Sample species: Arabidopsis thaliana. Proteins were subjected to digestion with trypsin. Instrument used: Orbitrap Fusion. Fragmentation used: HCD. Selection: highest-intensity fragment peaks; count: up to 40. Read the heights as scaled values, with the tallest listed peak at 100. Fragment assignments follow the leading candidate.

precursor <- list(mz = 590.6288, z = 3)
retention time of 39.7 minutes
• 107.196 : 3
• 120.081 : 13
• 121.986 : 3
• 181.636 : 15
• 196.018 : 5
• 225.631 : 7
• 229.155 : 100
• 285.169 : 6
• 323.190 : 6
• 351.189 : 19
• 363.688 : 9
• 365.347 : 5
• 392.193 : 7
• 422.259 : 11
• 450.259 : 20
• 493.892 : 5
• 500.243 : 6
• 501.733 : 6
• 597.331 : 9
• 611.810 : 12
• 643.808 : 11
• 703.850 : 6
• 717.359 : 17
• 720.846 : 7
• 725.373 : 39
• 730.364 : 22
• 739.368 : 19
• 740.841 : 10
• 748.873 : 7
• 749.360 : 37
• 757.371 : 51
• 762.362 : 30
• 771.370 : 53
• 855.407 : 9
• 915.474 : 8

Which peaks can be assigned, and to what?
229.155 y2 +PL
915.474 y8
351.189 b3 +RGH
450.259 b4 +V
225.631 b4²⁺
597.331 b5 +F
363.688 b6²⁺ +E
855.407 b7 +E
501.733 b8²⁺ +M[Oxidation]
643.808 b10²⁺ +QR
720.846 b12²⁺ +PG
771.370 b13²⁺ +T
762.362 b13-H2O²⁺
323.190 a3
285.169 QR internal
120.081 immonium F

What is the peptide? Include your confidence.
  RGHVFEEM[Oxidation]QRPGTPL [confident, 98%]